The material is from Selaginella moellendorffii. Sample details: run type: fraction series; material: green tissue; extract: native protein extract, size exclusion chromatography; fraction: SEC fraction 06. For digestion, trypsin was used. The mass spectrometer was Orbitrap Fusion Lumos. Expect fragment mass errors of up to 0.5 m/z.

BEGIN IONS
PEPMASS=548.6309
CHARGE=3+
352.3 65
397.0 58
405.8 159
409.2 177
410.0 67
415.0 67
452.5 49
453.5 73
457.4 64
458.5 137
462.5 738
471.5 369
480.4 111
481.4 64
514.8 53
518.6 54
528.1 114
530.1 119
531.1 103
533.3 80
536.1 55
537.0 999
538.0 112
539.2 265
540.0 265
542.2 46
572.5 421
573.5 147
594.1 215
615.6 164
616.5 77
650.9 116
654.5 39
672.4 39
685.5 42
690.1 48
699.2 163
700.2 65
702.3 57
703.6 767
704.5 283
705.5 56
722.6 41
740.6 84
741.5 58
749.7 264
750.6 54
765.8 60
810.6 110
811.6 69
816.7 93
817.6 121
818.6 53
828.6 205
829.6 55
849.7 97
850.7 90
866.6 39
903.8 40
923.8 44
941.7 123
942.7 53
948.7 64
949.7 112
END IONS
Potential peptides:
1) RPITADSSLMNPITK (0.99)
PTMs: none
Precursor error: -0.2 ppm
Explained intensity: 65%
Cleavages seen: 8 of 14
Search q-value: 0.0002
Annotation: 537.0 -> b(10)^2, 703.6 -> y(6), 462.5 -> b(9)-18^2, 572.5 -> y(5), 471.5 -> b(9)^2, 704.5 -> y(6)+i, 749.7 -> b(14)^2, 594.1 -> b(11)^2, 828.6 -> b(8), 409.2 -> y(7)^2, 699.2 -> b(13)^2, 405.8 -> b(8)-18^2, 573.5 -> y(5)+i, 458.5 -> y(4), 941.7 -> b(9), 528.1 -> b(10)-18^2, 810.6 -> b(8)-18, 816.7 -> y(7), 740.6 -> b(14)-18^2, 811.6 -> b(8)-18+i, 415.0 -> b(8)^2, 829.6 -> b(8)+i, 942.7 -> b(9)+i, 452.5 -> y(8)^2, 685.5 -> y(6)-18, 654.5 -> b(6)